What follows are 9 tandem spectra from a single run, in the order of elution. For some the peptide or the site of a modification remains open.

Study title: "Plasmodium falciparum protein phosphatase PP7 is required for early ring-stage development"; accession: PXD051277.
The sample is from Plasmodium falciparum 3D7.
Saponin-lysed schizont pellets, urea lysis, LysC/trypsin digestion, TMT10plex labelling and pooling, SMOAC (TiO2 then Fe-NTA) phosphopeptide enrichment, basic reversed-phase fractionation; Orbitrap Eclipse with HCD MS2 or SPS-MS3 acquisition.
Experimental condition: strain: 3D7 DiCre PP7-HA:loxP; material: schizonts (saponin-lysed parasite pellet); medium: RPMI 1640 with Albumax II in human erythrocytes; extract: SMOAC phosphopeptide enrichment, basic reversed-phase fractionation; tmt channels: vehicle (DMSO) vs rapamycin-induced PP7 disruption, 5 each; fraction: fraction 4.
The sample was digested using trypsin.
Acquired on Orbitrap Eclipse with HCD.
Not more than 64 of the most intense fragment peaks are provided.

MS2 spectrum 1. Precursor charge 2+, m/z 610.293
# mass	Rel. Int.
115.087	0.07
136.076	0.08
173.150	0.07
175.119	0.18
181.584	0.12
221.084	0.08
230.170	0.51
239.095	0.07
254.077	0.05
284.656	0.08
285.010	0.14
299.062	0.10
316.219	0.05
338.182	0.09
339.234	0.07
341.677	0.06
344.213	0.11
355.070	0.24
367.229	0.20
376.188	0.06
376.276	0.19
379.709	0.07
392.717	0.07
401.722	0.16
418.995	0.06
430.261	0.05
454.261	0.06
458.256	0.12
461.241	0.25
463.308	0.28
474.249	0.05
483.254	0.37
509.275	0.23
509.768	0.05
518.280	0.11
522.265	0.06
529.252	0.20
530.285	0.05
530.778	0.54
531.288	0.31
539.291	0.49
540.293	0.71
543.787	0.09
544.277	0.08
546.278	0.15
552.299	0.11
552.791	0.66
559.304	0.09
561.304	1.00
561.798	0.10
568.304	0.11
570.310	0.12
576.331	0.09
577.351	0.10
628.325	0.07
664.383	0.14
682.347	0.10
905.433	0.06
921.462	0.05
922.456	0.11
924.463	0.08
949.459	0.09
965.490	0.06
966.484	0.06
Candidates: {"[TMT6plex]-NNTS[Phospho]RYR": "fairly high, 85%", "[TMT6plex]-NNTSRY[Phospho]R": "very low, 5%"}
Positional isomers that this scan does not fully resolve.
Peaks accounted for under the best match:
175.119  y1
338.182  y2
344.213  b1
458.256  b2
559.304  b3
628.325  b4-H3PO4
392.717  b5-H3PO4++
474.249  b6-H3PO4++
316.219  a1
430.261  a2
561.304  precursor-H3PO4++
136.076  imm Y
230.170  tag ion

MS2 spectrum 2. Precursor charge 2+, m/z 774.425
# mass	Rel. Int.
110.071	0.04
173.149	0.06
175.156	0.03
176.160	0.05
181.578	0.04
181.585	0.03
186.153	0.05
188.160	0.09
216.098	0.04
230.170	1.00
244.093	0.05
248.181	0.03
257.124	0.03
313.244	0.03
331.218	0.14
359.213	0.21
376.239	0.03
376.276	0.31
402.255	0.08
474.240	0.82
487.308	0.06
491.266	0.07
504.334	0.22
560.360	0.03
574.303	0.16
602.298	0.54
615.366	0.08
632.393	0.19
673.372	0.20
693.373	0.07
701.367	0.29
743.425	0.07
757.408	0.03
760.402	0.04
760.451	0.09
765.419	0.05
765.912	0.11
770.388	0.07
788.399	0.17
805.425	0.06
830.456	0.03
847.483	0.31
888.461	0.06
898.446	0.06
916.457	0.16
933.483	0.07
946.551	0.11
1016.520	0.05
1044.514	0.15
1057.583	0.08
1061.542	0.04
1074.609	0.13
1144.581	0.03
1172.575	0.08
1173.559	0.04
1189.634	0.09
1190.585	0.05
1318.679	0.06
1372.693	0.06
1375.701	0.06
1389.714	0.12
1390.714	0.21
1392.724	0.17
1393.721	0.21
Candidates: {"[TMT6plex]-EDQVSQQQK[TMT6plex]": "high, 99%"}
Peaks accounted for:
376.276  y1
504.334  y2
632.393  y3
760.451  y4
847.483  y5
946.551  y6
1074.609  y7
1189.634  y8
359.213  b1
474.240  b2
602.298  b3
701.367  b4
788.399  b5
916.457  b6
1044.514  b7
1172.575  b8
487.308  y2-NH3
615.366  y3-NH3
743.425  y4-NH3
830.456  y5-NH3
1057.583  y7-NH3
770.388  b5-H2O
898.446  b6-H2O
331.218  a1
574.303  a3
673.372  a4
760.402  a5
888.461  a6
1016.520  a7
1144.581  a8
765.419  precursor-H2O++
765.912  precursor-NH3++
216.098  internal SQ
244.093  internal DQ
257.124  internal QQ
230.170  tag ion

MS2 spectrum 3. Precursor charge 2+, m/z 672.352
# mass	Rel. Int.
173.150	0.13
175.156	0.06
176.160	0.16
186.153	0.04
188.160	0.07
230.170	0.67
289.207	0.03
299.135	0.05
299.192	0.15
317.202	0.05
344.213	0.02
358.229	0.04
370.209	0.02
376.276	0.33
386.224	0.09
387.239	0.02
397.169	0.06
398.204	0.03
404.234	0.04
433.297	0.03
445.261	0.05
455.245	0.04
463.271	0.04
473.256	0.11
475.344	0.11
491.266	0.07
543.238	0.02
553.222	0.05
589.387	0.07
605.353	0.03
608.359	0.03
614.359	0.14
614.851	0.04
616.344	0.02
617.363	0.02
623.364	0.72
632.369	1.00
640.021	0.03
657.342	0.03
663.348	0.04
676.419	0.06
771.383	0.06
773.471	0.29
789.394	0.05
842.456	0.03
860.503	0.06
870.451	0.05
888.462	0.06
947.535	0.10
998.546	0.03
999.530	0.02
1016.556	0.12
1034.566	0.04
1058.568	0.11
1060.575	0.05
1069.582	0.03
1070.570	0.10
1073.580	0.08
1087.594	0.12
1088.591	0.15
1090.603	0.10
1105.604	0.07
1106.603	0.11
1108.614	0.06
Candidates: {"[TMT6plex]-S[Phospho]SSPSNVK[TMT6plex]": "high, 98%"}
Peaks accounted for:
376.276  y1
475.344  y2
589.387  y3
676.419  y4
773.471  y5
387.239  y5++
860.503  y6
947.535  y7
397.169  b1
386.224  b2-H3PO4
473.256  b3-H3PO4
553.222  b3-H2O
657.342  b5-H3PO4
771.383  b6-H3PO4
870.451  b7-H3PO4
543.238  a3
623.364  precursor-H3PO4++
663.348  precursor-H2O++
299.135  internal PSN
398.204  internal PSNV
230.170  tag ion

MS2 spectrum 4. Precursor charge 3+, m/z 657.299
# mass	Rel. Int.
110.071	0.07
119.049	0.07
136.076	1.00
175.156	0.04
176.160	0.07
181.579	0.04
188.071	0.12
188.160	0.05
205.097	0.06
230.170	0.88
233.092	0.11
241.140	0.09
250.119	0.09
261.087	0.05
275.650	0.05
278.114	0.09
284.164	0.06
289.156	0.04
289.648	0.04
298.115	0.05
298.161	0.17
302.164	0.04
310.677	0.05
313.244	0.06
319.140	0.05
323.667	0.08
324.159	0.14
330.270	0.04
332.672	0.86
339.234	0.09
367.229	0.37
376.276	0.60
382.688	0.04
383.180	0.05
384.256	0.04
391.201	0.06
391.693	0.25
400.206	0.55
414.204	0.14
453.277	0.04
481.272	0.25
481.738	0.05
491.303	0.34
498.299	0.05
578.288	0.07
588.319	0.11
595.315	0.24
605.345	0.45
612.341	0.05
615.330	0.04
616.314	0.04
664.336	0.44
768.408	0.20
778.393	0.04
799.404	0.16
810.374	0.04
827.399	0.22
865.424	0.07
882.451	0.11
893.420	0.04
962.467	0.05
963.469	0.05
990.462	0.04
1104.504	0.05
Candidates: {"[TMT6plex]-HNNS[Phospho]YYNYNDK[TMT6plex]": "high, 99%"}
Peaks accounted for:
376.276  y1
491.303  y2
605.345  y3
768.408  y4
882.451  y5
367.229  b1
481.272  b2
241.140  b2++
595.315  b3
298.161  b3++
588.319  y3-NH3
865.424  y5-NH3
578.288  b3-NH3
289.156  b3-H2O++
289.648  b3-NH3++
664.336  b4-H3PO4
332.672  b4-H3PO4++
827.399  b5-H3PO4
414.204  b5-H3PO4++
990.462  b6-H3PO4
1104.504  b7-H3PO4
339.234  a1
453.277  a2
250.119  internal YN-CO
278.114  internal YN
110.071  imm H
136.076  imm Y
230.170  tag ion

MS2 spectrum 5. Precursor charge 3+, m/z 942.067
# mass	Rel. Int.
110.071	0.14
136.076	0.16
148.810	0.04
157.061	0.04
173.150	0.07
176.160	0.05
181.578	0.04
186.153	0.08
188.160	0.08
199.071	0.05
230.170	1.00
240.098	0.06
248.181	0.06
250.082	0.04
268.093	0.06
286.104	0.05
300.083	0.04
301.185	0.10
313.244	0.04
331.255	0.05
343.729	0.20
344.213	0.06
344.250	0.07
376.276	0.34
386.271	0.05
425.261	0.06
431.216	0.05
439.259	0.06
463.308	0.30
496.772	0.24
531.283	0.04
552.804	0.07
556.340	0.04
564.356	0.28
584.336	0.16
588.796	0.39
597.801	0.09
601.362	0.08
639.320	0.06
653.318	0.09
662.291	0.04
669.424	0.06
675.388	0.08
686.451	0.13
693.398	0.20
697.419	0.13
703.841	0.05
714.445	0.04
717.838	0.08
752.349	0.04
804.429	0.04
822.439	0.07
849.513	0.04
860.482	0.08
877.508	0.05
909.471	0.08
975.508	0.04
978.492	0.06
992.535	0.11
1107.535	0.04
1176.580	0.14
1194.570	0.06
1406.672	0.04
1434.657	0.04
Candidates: {"[TMT6plex]-RTNIYDS[Phospho]DEESES[Phospho]SEETSK[TMT6plex]": "medium, 80%", "[TMT6plex]-RTNIYDS[Phospho]DEES[Phospho]ESSEETSK[TMT6plex]": "very low, 10%", "[TMT6plex]-RTNIYDS[Phospho]DEESESS[Phospho]EETSK[TMT6plex]": "very low, 10%"}
Positional isomers that this scan does not fully resolve.
Peaks accounted for under the best match:
376.276  y1
463.308  y2
564.356  y3
693.398  y4
822.439  y5
909.471  y6
386.271  b1
601.362  b3
301.185  b3++
714.445  b4
877.508  b5
439.259  b5++
992.535  b6
496.772  b6++
675.388  y4-H2O
804.429  y5-H2O
978.492  y7-H3PO4
1107.535  y8-H3PO4
1194.570  y9-H3PO4
584.336  b3-NH3
697.419  b4-NH3
860.482  b5-NH3
975.508  b6-NH3
531.283  b7-H3PO4++
1176.580  b8-H3PO4
588.796  b8-H3PO4++
653.318  b9-H3PO4++
1434.657  b10-H3PO4
717.838  b10-H3PO4++
686.451  a4
849.513  a5
136.076  imm Y
230.170  tag ion

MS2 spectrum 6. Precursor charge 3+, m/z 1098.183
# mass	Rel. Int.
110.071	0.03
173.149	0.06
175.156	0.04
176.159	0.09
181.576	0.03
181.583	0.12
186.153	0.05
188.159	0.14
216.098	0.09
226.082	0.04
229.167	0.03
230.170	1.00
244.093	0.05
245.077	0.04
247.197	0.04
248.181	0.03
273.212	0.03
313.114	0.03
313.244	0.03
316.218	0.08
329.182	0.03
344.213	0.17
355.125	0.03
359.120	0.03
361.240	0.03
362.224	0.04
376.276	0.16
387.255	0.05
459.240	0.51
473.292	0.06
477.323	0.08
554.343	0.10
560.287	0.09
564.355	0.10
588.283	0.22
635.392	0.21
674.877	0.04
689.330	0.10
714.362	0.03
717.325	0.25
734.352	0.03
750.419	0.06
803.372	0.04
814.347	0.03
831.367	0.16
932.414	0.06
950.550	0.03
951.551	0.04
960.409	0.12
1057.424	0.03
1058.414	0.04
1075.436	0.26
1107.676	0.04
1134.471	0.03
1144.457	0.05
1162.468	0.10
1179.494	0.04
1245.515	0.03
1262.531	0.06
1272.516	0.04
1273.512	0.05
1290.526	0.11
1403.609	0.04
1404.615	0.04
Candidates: {"[TMT6plex]-NDEENEDSQLVTNEGS[Phospho]DK[TMT6plex]DASTK[TMT6plex]": "fairly high, 90%", "[TMT6plex]-NDEENEDSQLVT[Phospho]NEGSDK[TMT6plex]DASTK[TMT6plex]": "very low, 5%"}
Positional isomers that this scan does not fully resolve.
Peaks accounted for under the best match:
376.276  y1
477.323  y2
564.355  y3
635.392  y4
750.419  y5
1107.676  y6
554.343  y6++
344.213  b1
459.240  b2
588.283  b3
717.325  b4
831.367  b5
960.409  b6
1075.436  b7
1162.468  b8
1290.526  b9
1403.609  b10
674.877  y9-H3PO4++
814.347  b5-NH3
1057.424  b7-H2O
1058.414  b7-NH3
1144.457  b8-H2O
1272.516  b9-H2O
1273.512  b9-NH3
316.218  a1
560.287  a3
689.330  a4
803.372  a5
932.414  a6
1134.471  a8
1262.531  a9
216.098  internal SQ
226.082  internal EN-H2O
244.093  internal EN
245.077  internal DE
329.182  internal SQL
359.120  internal NED
473.292  internal DK[TMT6plex]
230.170  tag ion
1404.615  b10 isotope

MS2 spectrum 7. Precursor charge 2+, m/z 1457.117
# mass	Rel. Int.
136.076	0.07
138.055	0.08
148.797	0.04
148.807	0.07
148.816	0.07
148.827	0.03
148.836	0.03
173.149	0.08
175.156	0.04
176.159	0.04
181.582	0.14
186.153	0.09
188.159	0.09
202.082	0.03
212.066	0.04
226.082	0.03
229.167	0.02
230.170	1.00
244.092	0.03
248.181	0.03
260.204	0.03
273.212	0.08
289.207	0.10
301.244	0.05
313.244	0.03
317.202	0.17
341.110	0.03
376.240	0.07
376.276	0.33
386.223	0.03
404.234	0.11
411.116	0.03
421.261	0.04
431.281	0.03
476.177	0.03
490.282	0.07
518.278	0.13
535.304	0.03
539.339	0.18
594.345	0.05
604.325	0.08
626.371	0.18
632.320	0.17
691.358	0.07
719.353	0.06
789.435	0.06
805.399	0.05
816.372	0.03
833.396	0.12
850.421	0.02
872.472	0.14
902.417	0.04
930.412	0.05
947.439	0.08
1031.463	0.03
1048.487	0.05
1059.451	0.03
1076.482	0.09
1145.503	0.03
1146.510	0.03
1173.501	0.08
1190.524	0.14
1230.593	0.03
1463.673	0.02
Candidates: {"[TMT6plex]-SSNNSNNENVY[Phospho]SNEDM[Oxidation]YSYK[TMT6plex]": "low, 60%", "[TMT6plex]-SSNNSNNENVYS[Phospho]NEDM[Oxidation]YSYK[TMT6plex]": "low, 40%"}
Positional isomers that this scan does not fully resolve.
Peaks accounted for under the best match:
376.276  y1
539.339  y2
626.371  y3
789.435  y4
317.202  b1
404.234  b2
518.278  b3
632.320  b4
719.353  b5
833.396  b6
947.439  b7
1076.482  b8
1190.524  b9
872.472  y5-CH4SO
386.223  b2-H2O
816.372  b6-NH3
930.412  b7-NH3
1059.451  b8-NH3
1173.501  b9-NH3
289.207  a1
376.240  a2
490.282  a3
604.325  a4
691.358  a5
805.399  a6
1048.487  a8
202.082  internal SN
226.082  internal NE-H2O
244.092  internal NE
136.076  imm Y
230.170  tag ion

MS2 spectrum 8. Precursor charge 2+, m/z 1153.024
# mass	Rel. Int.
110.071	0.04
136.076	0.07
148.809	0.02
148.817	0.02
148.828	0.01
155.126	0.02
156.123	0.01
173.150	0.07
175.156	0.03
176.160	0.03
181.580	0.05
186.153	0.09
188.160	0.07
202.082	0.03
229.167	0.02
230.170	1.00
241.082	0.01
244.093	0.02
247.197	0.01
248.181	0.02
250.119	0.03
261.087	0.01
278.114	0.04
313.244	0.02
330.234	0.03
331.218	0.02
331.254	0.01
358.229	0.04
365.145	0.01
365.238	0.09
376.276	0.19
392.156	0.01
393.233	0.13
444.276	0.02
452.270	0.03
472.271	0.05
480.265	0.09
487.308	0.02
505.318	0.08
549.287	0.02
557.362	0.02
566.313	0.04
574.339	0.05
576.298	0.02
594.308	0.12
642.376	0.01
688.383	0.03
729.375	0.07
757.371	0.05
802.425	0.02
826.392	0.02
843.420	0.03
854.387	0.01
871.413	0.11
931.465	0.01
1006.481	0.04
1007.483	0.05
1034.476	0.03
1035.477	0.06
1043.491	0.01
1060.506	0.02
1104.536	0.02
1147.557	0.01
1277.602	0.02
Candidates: {"[TMT6plex]-YSNYNYIEENNS[Phospho]EK[TMT6plex]": "high, 99%"}
Peaks accounted for:
376.276  y1
505.318  y2
393.233  b1
480.265  b2
594.308  b3
757.371  b4
871.413  b5
1034.476  b6
1147.557  b7
487.308  y2-H2O
574.339  y3-H3PO4
688.383  y4-H3PO4
802.425  y5-H3PO4
931.465  y6-H3PO4
1060.506  y7-H3PO4
576.298  b3-H2O
854.387  b5-NH3
365.238  a1
452.270  a2
566.313  a3
729.375  a4
843.420  a5
1006.481  a6
365.145  internal SNY
392.156  internal NYN
136.076  imm Y
230.170  tag ion
1007.483  a6 isotope

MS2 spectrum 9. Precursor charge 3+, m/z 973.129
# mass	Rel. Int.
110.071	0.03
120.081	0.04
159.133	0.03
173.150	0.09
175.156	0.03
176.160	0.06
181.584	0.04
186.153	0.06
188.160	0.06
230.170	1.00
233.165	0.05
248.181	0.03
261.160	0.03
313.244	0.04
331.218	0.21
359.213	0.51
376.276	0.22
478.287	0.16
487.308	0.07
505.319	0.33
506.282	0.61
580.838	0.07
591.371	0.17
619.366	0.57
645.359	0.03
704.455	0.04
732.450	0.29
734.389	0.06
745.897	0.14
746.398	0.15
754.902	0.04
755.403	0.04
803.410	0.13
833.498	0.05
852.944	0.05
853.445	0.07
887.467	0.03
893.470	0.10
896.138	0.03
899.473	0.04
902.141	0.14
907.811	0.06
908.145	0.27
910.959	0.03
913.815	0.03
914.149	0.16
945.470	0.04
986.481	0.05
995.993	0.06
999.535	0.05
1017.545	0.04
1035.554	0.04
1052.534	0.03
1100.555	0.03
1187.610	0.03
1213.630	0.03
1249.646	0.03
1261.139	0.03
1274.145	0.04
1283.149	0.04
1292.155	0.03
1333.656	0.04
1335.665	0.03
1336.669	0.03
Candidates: {"[TMT6plex]-EFIITS[Phospho]DVDSNEK[TMT6plex]S[Phospho]NDEK[TMT6plex]": "low, 60%", "[TMT6plex]-EFIITSDVDS[Phospho]NEK[TMT6plex]S[Phospho]NDEK[TMT6plex]": "very low, 35%"}
Positional isomers that this scan does not fully resolve.
Peaks accounted for under the best match:
376.276  y1
505.319  y2
734.389  y4
359.213  b1
506.282  b2
619.366  b3
732.450  b4
833.498  b5
487.308  y2-H2O
803.410  y5-H3PO4
580.838  y6-H3PO4++
645.359  y7-H3PO4++
745.897  y9-H3PO4++
852.944  y11-H3PO4++
1017.545  b7-H3PO4
331.218  a1
478.287  a2
591.371  a3
704.455  a4
233.165  internal FI-CO
261.160  internal FI
120.081  imm F
230.170  tag ion
746.398  y9-H3PO4++ isotope
853.445  y11-H3PO4++ isotope